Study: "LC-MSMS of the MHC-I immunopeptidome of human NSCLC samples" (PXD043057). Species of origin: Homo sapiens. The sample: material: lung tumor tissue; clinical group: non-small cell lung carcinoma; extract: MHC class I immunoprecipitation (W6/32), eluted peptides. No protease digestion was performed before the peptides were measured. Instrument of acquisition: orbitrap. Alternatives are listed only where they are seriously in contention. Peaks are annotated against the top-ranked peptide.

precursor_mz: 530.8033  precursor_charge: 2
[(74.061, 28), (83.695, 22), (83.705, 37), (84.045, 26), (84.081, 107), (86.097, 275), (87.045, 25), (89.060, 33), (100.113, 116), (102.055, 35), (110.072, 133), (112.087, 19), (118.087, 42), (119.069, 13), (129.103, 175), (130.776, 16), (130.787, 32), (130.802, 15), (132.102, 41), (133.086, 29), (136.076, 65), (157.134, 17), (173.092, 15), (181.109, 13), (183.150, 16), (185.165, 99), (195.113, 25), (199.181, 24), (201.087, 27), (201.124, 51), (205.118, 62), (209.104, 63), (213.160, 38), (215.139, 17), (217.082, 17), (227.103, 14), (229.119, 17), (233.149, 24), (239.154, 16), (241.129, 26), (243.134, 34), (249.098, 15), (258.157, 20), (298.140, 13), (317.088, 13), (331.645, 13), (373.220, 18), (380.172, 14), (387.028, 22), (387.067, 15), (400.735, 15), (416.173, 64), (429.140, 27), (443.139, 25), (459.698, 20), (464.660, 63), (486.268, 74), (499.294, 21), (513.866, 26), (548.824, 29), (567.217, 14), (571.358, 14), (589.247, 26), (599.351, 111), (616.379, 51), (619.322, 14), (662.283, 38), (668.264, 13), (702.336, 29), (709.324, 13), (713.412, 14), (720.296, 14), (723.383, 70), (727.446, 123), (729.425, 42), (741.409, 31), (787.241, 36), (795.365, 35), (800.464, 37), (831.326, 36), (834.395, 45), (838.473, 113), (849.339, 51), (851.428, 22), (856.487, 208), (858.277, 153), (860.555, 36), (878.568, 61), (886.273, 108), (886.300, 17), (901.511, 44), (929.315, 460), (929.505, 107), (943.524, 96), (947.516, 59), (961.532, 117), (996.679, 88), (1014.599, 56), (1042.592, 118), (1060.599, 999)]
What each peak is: y1 (118.087) | y2 (205.118) | b2 (258.157) | b4 (486.268) | b5 (599.351) | b6 (727.446) | b7 (856.487) | b8 (943.524) | b2-NH3 (241.129) | b7-H2O (838.473) | a1 (74.061) | a5 (571.358) | prec (1060.599) | immonium E-H2O (84.045) | immonium K-NH3 (84.081) | immonium L/I (86.097) | immonium E (102.055) | immonium R-NH3 (112.087)
Interpretation: TRVEIKESV
Probability: 0.99
Formula: C45H81N13O16 | Precursor mass error: -0.4 ppm | Cleavages seen: 6 of 8 | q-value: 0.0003 | Species: Homo sapiens | Observed mass: 1059.592 Da | Order taken from the database: T1-R2, V3-E4